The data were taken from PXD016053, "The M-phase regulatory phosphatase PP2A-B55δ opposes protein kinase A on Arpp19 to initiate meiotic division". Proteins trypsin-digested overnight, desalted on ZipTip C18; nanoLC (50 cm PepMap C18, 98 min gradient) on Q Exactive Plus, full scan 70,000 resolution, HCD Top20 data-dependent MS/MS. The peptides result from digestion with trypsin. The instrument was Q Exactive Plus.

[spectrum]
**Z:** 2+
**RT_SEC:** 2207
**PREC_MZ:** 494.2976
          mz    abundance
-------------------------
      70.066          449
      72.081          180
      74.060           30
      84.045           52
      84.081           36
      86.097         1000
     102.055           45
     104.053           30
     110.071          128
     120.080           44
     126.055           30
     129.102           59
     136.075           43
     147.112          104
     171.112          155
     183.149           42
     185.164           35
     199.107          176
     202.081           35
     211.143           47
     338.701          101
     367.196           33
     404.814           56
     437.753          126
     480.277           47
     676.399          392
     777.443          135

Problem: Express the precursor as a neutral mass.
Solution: Applying (m/z − 1.00728) × 2 yields 986.581 Da.

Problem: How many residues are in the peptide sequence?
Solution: 9 residues in total.

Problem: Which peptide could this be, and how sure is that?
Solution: IPTPVLGYK
Probability correct: 99%

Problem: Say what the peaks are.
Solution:
- 147.112: y1
- 367.196: y3
- 480.277: y4
- 676.399: y6
- 338.701: y6(2+)
- 777.443: y7
- 437.753: y8(2+)
- 211.143: b2
- 129.102: y1-H2O
- 183.149: a2
- 171.112: internal-LG
- 199.107: internal-PT
- 70.066: immonium P
- 72.081: immonium V
- 74.060: immonium T
- 84.081: immonium K-NH3
- 86.097: immonium L/I
- 136.075: immonium Y

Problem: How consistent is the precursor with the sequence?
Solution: Using the theoretical m/z of 494.2973, one obtains an error of +0.6 ppm.

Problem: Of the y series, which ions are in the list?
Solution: y1, y3, y4, y6, y7 and y8.